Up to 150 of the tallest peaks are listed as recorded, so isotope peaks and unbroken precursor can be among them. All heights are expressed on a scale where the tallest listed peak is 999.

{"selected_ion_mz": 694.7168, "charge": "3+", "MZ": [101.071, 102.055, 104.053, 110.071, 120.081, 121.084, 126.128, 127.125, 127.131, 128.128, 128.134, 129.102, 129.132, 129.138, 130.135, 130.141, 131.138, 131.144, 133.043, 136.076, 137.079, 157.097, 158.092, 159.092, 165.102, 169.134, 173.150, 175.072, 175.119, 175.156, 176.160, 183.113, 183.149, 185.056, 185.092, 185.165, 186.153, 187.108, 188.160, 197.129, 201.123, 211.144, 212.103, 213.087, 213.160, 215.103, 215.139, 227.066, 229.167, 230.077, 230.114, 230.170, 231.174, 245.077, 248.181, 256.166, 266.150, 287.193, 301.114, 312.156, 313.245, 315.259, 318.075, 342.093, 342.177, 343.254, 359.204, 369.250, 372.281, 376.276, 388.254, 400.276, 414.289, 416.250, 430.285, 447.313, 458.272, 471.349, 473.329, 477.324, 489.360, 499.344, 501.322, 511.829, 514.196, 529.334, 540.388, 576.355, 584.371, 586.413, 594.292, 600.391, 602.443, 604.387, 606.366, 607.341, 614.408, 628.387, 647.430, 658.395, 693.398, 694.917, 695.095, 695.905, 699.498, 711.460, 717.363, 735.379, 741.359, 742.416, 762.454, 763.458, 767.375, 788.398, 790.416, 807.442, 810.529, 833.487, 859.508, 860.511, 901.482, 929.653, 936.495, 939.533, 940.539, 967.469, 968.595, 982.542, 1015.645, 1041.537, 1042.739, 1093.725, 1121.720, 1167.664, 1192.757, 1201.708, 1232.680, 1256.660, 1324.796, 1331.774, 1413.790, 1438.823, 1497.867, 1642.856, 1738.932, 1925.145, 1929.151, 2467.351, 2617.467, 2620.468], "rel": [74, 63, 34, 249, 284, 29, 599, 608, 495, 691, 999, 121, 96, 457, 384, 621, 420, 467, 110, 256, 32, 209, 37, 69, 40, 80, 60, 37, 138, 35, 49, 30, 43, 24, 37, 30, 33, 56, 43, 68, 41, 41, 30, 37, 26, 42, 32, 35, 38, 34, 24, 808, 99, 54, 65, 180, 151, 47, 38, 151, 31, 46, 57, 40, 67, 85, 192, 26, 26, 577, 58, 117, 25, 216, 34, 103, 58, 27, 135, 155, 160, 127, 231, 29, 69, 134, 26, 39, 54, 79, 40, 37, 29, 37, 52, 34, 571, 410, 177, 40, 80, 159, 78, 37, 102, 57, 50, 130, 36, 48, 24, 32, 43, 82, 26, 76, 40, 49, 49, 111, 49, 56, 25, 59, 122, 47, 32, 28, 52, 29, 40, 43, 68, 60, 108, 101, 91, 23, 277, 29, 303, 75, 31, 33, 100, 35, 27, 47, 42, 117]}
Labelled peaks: 102.055: imm E, 120.081: imm F, 121.084: imm F 13C, 126.128: tag reporter, 127.125: tag reporter, 127.131: tag reporter, 128.128: tag reporter, 128.134: tag reporter, 129.132: tag reporter, 129.138: tag reporter, 130.135: tag reporter, 130.141: tag reporter, 131.138: tag reporter, 131.144: tag reporter, 133.043: imm C(cam), 230.170: intact tag, 231.174: intact tag 13C, 315.259: a1, 343.254: b1, 376.276: y1, 430.285: b2, 473.329: a3, 477.324: y2, 501.322: b3, 586.413: a4, 606.366: y3, 614.408: b4, 711.460: b5, 790.416: y5-NH3, 807.442: y5, 810.529: b6, 967.469: y6, 968.595: b8
Matches: {"[TMT6plex]-LSAIPVSAFC[Carbamidomethyl]NSETK[TMT6plex]": "99%"}
Modified residues: a TMT 6/10/11-plex tag on the N-terminus, carbamidomethylation on C10 and a TMT 6/10/11-plex tag on K15
Molecular formula: C86[13C]8H154N20[15N]2O28S
Calculated monoisotopic mass: 2081.1233 Da
Intensity explained: 52%
Backbone bonds with an ion: 12 of 14
Residues the ladder does not order: S7-A8, N11-S12

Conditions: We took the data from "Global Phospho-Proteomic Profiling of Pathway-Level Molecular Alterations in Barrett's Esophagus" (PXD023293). In terms of species, the sample is from Homo sapiens. Sample details: material: esophageal biopsy; multiplexed: Barrett's esophagus, paired adjacent normal and non-Barrett's control biopsies. The proteins were cleaved with trypsin. Recorded on Q Exactive HF-X. Where isotope peaks gave a fragment's charge, it was converted to its singly charged m/z.